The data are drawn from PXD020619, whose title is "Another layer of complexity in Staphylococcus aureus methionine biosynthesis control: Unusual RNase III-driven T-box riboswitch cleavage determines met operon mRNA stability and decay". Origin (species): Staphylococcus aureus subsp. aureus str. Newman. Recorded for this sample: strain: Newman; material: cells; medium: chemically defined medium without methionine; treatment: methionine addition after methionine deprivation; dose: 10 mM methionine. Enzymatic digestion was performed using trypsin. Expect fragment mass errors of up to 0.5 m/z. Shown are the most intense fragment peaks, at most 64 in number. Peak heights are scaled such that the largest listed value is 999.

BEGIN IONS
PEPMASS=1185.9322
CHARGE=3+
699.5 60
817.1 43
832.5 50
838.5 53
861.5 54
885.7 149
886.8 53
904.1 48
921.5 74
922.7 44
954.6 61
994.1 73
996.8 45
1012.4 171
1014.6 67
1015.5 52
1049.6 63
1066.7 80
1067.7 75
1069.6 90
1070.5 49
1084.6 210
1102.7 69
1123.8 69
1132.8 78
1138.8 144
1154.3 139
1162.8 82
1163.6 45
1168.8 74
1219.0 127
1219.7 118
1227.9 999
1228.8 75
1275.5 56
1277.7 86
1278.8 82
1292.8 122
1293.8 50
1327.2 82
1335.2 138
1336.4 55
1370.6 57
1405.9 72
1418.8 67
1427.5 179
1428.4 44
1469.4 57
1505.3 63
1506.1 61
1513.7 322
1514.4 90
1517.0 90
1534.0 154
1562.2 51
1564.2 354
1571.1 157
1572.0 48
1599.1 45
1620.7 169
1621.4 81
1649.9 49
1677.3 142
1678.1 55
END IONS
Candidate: AASSLTGDNATIPNHKDITDQLDYEGELGIVIGK
Assignment confidence: almost certain
Elemental formula: C153H247N41O56
Calculated mass: 3554.7740 Da
Backbone bonds with an ion: 17 of 33
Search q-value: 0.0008
Species: Staphylococcus aureus
Order not shown by the fragments: S3-L5, G7-D8, T11-I12, P13-I18, D23-Y24, G26-E27, L28-G29, V31-K34
Assigned peaks:
699.5  y7+
885.7  y9+
886.8  y9+ isotope
904.1  b18++
954.6  b19++
1012.4  b20++
1014.6  y10+
1015.5  y10+ isotope
1084.6  b12-H2O+
1102.7  b12+
1138.8  y32+++
1219.0  y22-H2O++
1227.9  y22++
1292.8  y12+
1293.8  y12+ isotope
1327.2  b25-H2O++
1335.2  y24++
1370.6  y25++
1405.9  y13+
1427.5  y26++
1513.7  y28++
1514.4  b29++
1517.0  y14-NH3+
1534.0  y14+
1564.2  y29++
1571.1  b30++
1620.7  y30++ or b31++